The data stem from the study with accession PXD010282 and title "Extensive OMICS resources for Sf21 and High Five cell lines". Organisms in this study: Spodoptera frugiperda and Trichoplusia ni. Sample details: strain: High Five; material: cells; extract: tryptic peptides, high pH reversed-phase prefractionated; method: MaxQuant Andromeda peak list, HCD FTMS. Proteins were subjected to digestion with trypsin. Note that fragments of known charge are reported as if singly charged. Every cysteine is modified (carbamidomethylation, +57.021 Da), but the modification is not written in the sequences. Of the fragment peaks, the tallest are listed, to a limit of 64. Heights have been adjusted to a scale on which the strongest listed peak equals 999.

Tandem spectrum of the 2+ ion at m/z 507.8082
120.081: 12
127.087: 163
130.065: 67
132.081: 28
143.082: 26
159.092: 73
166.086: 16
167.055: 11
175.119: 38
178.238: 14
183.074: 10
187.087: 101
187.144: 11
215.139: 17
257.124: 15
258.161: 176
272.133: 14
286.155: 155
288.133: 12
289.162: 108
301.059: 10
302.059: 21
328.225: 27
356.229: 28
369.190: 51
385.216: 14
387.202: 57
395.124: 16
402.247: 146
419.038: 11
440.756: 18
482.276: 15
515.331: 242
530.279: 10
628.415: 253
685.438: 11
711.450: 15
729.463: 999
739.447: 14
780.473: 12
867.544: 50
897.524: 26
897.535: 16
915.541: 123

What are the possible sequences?
VWTLLLGGR - 99%

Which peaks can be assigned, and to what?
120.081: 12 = none
127.087: 163 = none
130.065: 67 = none
132.081: 28 = none
143.082: 26 = none
159.092: 73 = immonium W
166.086: 16 = none
167.055: 11 = none
175.119: 38 = y1
178.238: 14 = none
183.074: 10 = none
187.087: 101 = none
187.144: 11 = internal TL-CO
215.139: 17 = internal TL
257.124: 15 = none
258.161: 176 = a2
272.133: 14 = y3-NH3
286.155: 155 = b2
288.133: 12 = internal WT
289.162: 108 = y3
301.059: 10 = none
302.059: 21 = none
328.225: 27 = internal TLL
356.229: 28 = y7-H2O^2
369.190: 51 = b3-H2O
385.216: 14 = y4-NH3
387.202: 57 = b3
395.124: 16 = none
402.247: 146 = y4
419.038: 11 = none
440.756: 18 = none
482.276: 15 = b4-H2O
515.331: 242 = y5
530.279: 10 = none
628.415: 253 = y6
685.438: 11 = none
711.450: 15 = y7-H2O
729.463: 999 = y7
739.447: 14 = none
780.473: 12 = none
867.544: 50 = none
897.524: 26 = none
897.535: 16 = y8-H2O
915.541: 123 = y8

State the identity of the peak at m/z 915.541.
m/z 915.541 = y8; the last 8 residues (WTLLLGGR), charge 1+.

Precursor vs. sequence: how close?
The theoretical m/z is 507.8084, which gives an error of -0.3 ppm.